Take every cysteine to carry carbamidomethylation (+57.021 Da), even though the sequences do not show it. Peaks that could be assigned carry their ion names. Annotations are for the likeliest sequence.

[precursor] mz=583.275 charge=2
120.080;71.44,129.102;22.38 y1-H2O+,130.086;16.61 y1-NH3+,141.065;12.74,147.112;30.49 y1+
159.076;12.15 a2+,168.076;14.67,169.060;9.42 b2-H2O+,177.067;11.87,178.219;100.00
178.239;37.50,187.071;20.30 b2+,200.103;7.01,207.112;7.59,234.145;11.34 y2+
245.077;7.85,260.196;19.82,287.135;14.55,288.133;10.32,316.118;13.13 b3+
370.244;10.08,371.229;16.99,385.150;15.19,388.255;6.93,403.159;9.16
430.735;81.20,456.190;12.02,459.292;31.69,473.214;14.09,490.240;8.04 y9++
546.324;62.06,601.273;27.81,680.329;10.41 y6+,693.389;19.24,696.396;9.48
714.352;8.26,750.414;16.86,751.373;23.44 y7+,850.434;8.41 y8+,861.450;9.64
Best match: ADEVADTMVSK, almost certain, 99%
PTMs: none
Chemical formula: C47H80N12O20S
Theoretical neutral mass: 1164.5333 Da
Backbone bonds with an ion: 6 of 10
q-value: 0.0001
Precursor neutral mass: 1164.535 Da

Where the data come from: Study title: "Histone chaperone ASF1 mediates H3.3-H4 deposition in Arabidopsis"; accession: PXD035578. In terms of species, the sample is from Arabidopsis thaliana. The study asks whether the Arabidopsis histone chaperone ASF1 works with the HIRA (H3.3) or CAF-1 (H3.1) deposition pathway. Immunoprecipitation-mass spectrometry of tagged ASF1A and ASF1B from inflorescences identified interacting proteins, alongside genetic, chromatin and transcriptomic analyses of asf1 mutants. The sample: strain: Col-0; method: IP-MS, 140 min gradient, Orbitrap. Digestion was done with trypsin. Peptides were fragmented with HCD.